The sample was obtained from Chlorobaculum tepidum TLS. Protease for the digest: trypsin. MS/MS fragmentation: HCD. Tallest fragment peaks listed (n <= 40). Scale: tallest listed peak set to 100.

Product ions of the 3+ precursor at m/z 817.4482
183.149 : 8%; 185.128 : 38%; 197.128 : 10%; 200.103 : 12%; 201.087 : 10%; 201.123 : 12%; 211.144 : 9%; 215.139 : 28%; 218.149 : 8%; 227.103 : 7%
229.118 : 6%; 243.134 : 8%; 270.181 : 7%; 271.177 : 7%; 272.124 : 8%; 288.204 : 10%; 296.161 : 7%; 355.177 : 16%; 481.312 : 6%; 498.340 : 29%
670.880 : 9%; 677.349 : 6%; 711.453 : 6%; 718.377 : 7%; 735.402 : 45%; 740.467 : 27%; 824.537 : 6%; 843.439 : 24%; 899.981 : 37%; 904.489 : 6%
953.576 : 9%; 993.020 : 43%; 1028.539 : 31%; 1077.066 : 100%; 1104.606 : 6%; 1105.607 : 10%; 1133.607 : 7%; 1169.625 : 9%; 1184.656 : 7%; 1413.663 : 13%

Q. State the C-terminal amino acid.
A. Arginine, symbol R.

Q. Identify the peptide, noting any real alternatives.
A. IALPAWLTDERLSEDIEPLLR
How sure: 99%

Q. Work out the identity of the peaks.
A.
183.149: internal LP-CO
185.128: b2
197.128: internal LT-H2O
201.123: internal LS
211.144: internal LP
215.139: internal LT
227.103: internal EP
229.118: internal DI
243.134: internal IE
271.177: y2-NH3
288.204: y2
355.177: internal PAW
481.312: y4-NH3
498.340: y4
670.880: y11++
718.377: y18+++
735.402: y12++
740.467: y6
843.439: y14++
899.981: y15++
993.020: y16++
1028.539: y17++
1077.066: y18++
1133.607: y19++
1184.656: y10